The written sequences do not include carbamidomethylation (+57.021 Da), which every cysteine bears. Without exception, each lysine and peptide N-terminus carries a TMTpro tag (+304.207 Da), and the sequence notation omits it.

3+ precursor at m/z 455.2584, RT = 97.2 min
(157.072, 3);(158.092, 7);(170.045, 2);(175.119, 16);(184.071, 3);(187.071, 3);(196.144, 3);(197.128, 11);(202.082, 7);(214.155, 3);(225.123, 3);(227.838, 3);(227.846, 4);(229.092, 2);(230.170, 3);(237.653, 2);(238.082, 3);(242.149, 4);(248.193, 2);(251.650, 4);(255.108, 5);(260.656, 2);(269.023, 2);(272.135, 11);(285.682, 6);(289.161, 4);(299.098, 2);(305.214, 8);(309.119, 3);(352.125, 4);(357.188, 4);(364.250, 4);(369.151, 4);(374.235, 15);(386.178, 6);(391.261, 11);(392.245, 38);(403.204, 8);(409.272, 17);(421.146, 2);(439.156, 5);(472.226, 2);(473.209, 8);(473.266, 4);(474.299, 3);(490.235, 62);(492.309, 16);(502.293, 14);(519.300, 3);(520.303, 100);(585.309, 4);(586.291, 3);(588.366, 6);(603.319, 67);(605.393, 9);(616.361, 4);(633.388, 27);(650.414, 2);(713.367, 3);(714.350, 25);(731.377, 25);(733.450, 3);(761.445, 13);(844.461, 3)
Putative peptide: SQLQISNNR (confident, 99%)
Chemical formula: C50[13C]7H99N17[15N]2O19 | Theoretical neutral mass: 1362.7540 Da | Share of listed intensity explained: 79% | Bond coverage: 8 of 8 | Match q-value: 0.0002 | Protein: Desmoplakin (DSP, P15924) | Stretches of unproven order: none
Fragment annotation:
  158.092 y1-17
  175.119 y1
  184.071 internal SN-18
  202.082 internal SN
  214.155 internal QL-28
  229.092 internal NN
  242.149 internal QL
  272.135 y2-17
  289.161 y2
  305.214 intact tag
  357.188 y6-18^2
  364.250 a1
  386.178 y3-17
  392.245 b1
  403.204 y3
  472.226 y4-18
  473.209 y4-17
  490.235 y4
  492.309 a2
  502.293 b2-18
  520.303 b2
  585.309 y5-18
  586.291 y5-17
  603.319 y5
  605.393 a3
  616.361 b3-17
  633.388 b3
  713.367 y6-18
  714.350 y6-17
  731.377 y6
  733.450 a4
  761.445 b4
  844.461 y7

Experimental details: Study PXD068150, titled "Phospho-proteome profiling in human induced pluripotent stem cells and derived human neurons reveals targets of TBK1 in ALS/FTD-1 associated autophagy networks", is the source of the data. The sample material stems from Homo sapiens. Experimental condition: method: TMTpro 18-plex, Orbitrap HCD MS2. Proteolytic enzyme: trypsin. Fragmentation = HCD.